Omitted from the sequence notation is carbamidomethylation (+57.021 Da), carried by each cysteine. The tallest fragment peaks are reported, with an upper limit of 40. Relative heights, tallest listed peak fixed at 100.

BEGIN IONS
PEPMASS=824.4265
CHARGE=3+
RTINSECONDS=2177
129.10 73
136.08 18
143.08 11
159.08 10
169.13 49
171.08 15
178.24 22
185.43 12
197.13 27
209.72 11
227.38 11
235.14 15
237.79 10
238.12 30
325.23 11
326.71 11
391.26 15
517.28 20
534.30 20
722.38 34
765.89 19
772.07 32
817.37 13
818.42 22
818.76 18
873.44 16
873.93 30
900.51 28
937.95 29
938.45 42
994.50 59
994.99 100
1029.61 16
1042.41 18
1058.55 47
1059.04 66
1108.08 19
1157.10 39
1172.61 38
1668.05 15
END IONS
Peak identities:
* 534.30 = y_4+
* 722.38 = y_11++
* 765.89 = y_12++ +S
* 873.93 = y_14++ +SE
* 938.45 = y_15++ +E
* 994.99 = y_16++ +I
* 1059.04 = y_17++ +K
* 1157.10 = y_19++ +PV
* 159.08 = b_2+ +GT
* 517.28 = y_4-NH3+
* 238.12 = b_3-H2O+
* 818.42 = prec-H2O+++
* 169.13 = PV-CO internal
* 197.13 = PV internal
* 325.23 = PVK internal
* 136.08 = imm. Y
Likeliest peptide: GTPVKIESESRNYVTFEPYVR
Confidence: fairly high, 90%
Competing matches: n/a
Modifications: none | Molecular formula: C111H171N29O35 | Monoisotopic mass: 2470.2492 Da | Bonds covered: 8 of 20 | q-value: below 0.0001 | Measured neutral mass: 2470.258 Da

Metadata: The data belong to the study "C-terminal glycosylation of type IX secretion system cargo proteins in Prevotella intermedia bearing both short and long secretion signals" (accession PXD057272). Species: Prevotella intermedia ATCC 25611 = DSM 20706. Experimental condition: strain: ATCC 25611; medium: brain-heart infusion and tryptic soy broth with hemin, vitamin K and cysteine; time: 24 h growth. The digestion used trypsin. Instrument = Orbitrap Fusion Lumos.